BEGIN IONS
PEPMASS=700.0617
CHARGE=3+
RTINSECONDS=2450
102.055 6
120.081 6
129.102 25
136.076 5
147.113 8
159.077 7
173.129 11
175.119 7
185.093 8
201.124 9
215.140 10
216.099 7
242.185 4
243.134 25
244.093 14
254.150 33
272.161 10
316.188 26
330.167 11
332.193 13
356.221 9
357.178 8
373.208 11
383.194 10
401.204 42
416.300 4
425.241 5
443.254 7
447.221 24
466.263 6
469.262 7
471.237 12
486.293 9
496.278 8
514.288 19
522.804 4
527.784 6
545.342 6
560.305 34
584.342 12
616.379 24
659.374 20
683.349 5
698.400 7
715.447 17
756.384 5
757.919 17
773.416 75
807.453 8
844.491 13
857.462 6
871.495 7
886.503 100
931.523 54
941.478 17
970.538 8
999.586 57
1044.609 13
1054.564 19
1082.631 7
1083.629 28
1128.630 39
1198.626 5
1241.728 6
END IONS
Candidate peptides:
#1 NELKVPMELISEVAELKR: 99%
Mods: none | Molecular formula: C92H160N24O29S | Calculated mass: 2097.1504 Da | Precursor mass error: +6.1 ppm | Intensity explained: 30% | Cleavages seen: 13 of 17 | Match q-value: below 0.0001 | Organism: Methanococcus maripaludis | Measured neutral mass: 2097.163 Da
Peak annotations:
175.119: y1
416.300: y3
545.342: y4
616.379: y5
715.447: y6
844.491: y7
931.523: y8
466.263: y8(2+)
1044.609: y9
522.804: y9(2+)
757.919: y13(2+)
807.453: y14(2+)
871.495: y15(2+)
244.093: b2
357.178: b3
584.342: b5
941.478: b8
1054.564: b9
527.784: b9(2+)
332.193: b6-18(2+)
216.099: a2
330.167: int. ISE
356.221: int. ELI
443.254: int. ELIS
102.055: immonium E
Likely also present: ASLEILNVLDNAK, 2+, precursor 700.40. Ions: y1 147.113, b2 159.077, b3 272.161, b4 401.204, y4 447.221, b5 514.288, y5 560.305, y6 659.374, y7 773.416, y8 886.503, y9 999.586, y10 1128.630

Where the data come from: Organisms in this study: Nitratidesulfovibrio vulgaris str. Hildenborough and Methanococcus maripaludis S2. Sample conditions: treatment: monoculture; material: whole cells; medium: CCMA medium, anaerobic, 37 °C; time: stationary phase. Protein digestion was performed with trypsin. Note that the data were acquired on Orbitrap Exploris 480 with HCD fragmentation.